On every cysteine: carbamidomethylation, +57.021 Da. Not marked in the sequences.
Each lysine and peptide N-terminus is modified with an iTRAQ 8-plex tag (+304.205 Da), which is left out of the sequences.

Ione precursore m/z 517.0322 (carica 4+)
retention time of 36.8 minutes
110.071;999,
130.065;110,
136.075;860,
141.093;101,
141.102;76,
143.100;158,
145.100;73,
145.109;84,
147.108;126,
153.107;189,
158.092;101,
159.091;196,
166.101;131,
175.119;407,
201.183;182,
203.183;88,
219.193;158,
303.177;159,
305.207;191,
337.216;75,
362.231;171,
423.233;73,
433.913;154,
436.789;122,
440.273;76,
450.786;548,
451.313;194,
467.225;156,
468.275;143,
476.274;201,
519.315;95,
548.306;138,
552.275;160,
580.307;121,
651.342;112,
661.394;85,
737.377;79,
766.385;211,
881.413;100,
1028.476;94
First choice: YKHFDWLYER (99%)
Mods: only the fixed ones
Formula: C85[13C]14H141N23[15N]2O23
Precursor error: -2.2 ppm
Intensity explained: 57%
Backbone bonds with an ion: 8 of 9
Precursor neutral mass: 2064.100 Da
Order not shown by the fragments: Y8-E9
Fragment ions:
110.071,imm. H
136.075,imm. Y
450.786,b2^2+
175.119,y1
766.385,y5
159.091,imm. W
467.225,y3
433.913,b5^3+
468.275,b1
580.307,y4
158.092,y1-NH3
881.413,y6
519.315,b3^2+
1028.476,y7
440.273,a1

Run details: Proteins were cut into peptides with trypsin. Run on Q Exactive.